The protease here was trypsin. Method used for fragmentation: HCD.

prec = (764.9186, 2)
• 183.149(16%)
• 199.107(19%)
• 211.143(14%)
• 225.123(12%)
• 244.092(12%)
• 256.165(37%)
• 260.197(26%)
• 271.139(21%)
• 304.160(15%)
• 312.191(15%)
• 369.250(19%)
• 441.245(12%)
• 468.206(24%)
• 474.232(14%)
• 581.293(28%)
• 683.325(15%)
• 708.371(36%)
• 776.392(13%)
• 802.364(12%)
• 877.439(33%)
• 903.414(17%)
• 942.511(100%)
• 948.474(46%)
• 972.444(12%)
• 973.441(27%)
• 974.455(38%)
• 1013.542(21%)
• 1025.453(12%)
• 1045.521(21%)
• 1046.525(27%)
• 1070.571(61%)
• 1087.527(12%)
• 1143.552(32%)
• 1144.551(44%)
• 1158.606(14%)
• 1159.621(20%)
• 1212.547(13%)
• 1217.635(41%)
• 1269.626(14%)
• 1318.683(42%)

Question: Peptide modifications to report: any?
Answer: Yes, this peptide has deamidation on Q9.

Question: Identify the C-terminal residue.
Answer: K = lysine.

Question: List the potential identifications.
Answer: LPTFGAPEQ(deam)LVDLK
Estimated confidence: 0.99
Lower-ranked matches: none

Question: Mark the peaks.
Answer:
ion	m/z
a2	183.149
b2	211.143
y2	260.197
b3	312.191
b4-H2O	441.245
internal-PTFGA	474.232
internal-PEQ(deam)LVD	683.325
y13++	708.371
y8	942.511
y9	1013.542
y10	1070.571
y11	1217.635
b12	1269.626
y12	1318.683

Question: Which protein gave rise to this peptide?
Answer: E3 ubiquitin/ISG15 ligase TRIM25 (TRIM25, Q14258), residues 403 to 416.

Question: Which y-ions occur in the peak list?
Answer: y2, y8, y9, y10, y11, y12 and y13.

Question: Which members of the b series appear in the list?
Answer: b2, b3 and b12.

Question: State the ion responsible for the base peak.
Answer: Peak m/z 942.511 -> y8: the last 8 residues (PEQLVDLK), charge 1+.